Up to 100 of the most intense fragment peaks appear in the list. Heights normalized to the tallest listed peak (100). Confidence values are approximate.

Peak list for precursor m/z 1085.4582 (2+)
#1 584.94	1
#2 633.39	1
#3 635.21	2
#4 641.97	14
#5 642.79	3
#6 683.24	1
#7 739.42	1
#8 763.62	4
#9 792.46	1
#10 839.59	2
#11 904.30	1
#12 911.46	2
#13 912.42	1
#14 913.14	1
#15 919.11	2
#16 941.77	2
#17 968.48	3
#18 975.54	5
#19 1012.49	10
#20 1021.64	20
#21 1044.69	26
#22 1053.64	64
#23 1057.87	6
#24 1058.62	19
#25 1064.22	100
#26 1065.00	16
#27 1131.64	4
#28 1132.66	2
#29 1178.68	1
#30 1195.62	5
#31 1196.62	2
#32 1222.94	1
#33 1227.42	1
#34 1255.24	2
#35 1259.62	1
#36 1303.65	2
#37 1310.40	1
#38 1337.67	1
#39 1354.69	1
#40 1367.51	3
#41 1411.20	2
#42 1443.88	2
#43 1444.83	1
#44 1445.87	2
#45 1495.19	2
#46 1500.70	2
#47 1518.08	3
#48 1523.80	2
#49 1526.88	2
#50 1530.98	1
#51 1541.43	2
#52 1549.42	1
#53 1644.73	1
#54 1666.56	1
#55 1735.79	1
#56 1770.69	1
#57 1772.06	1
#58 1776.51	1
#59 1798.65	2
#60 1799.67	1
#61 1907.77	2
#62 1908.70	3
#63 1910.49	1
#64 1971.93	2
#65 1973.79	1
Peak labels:
m/z 911.46: y8
m/z 912.42: y8 isotope
m/z 968.48: y9
m/z 975.54: b10
m/z 1195.62: y11
m/z 1196.62: y11 isotope
m/z 1367.51: y13
Suggested sequence: HSM(+15.99)GPGGYGDNLGGGQM(+15.99)YSPR
Match confidence: 90%
Calculated monoisotopic mass: 2168.9004 Da
Intensity explained: 6%
Cleavages seen: 4 of 20
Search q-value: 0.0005
From protein: Pre-B-cell leukemia transcription factor 2 (PBX2, P40425)
Species: Homo sapiens
Neutral mass: 2168.902 Da

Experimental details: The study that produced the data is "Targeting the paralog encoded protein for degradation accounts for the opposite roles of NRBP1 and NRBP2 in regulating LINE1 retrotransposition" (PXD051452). Organism(s): Homo sapiens. The sample: strain: MCF-7; material: cells; extract: immunoprecipitate, in-gel trypsin digest. Protease for the digest: trypsin. Expect fragment mass errors of up to 0.5 m/z.